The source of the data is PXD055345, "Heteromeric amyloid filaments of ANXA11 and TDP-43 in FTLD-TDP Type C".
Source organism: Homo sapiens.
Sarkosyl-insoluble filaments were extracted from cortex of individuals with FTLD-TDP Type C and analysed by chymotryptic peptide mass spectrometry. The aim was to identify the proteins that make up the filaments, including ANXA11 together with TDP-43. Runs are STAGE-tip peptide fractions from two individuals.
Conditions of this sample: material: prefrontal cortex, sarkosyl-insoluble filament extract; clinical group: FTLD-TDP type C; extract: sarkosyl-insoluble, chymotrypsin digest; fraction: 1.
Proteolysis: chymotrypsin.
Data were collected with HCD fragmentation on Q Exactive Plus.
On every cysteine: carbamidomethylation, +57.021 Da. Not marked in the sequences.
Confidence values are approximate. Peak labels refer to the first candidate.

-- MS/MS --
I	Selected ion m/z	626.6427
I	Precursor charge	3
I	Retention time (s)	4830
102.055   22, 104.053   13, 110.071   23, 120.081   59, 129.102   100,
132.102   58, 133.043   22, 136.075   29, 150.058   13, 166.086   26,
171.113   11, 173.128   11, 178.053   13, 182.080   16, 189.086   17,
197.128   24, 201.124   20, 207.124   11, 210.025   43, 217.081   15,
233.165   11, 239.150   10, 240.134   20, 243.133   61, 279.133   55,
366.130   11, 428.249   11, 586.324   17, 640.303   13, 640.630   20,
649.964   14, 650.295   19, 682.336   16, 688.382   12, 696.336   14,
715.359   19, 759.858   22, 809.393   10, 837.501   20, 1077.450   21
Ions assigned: 132.102 -> y1, 688.382 -> y6, 217.081 -> b2, 586.324 -> b6, 715.359 -> b7, 1077.450 -> b10, 759.858 -> b14 2+, 809.393 -> b15 2+, 243.133 -> y2-H2O, 189.086 -> a2, 428.249 -> internal EKAV, 102.055 -> imm. E, 133.043 -> imm. C(cam)
Interpretation: SEKAGLECSDIEKAVEL
How sure: very strong
Alternatives: -
PTMs: only the fixed ones
Calculated monoisotopic mass: 1876.9088 Da
Mass error: -1.4 ppm
Matched intensity: 33%
Source protein: Kalirin (KALRN, O60229)
Species: Homo sapiens
Neutral mass: 1876.906 Da
Stretches of unproven order: S1-E2, K3-L6, C8-D10, E12-A14